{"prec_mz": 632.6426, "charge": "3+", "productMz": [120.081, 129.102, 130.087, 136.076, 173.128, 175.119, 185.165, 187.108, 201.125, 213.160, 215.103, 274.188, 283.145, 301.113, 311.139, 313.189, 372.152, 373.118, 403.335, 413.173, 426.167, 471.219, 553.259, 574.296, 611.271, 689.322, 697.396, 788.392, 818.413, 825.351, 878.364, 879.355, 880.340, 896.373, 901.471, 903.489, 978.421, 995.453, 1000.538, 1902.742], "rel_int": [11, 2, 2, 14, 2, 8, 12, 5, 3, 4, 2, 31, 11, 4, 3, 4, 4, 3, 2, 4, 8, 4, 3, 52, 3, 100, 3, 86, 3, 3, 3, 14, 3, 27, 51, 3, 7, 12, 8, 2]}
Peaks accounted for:
120.08  F immonium
136.08  Y immonium
175.12  y1
185.17  internal VL-CO
187.11  internal DV-CO
213.16  internal VL
215.10  internal DV
274.19  y2
283.15  a2
301.11  internal NEG
311.14  b2
372.15  internal NEGA
426.17  b3
574.30  y5
689.32  y6
788.39  y7
825.35  b7
878.36  b8-H2O
879.36  b8-NH3
896.37  b8
901.47  y8
978.42  b9-NH3
995.45  b9
1000.54  y9
Ranked matches:
1. FYDVNEGAVLVDGQDVR (99%)
Monoisotopic mass: 1894.9061 Da | Mass error: -0.1 ppm | Bond coverage: 10 of 16 | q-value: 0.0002 | Measured neutral mass: 1894.906 Da | Order taken from the database: F1-Y2, V4-G7, G13-D15

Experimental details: Organisms in this study: Spodoptera frugiperda and Trichoplusia ni. Experimental condition: strain: High Five; material: cells; extract: tryptic peptides, high pH reversed-phase prefractionated; method: MaxQuant Andromeda peak list, HCD FTMS. enzyme=trypsin. The software merged each recognised isotope cluster into one peak at charge 1.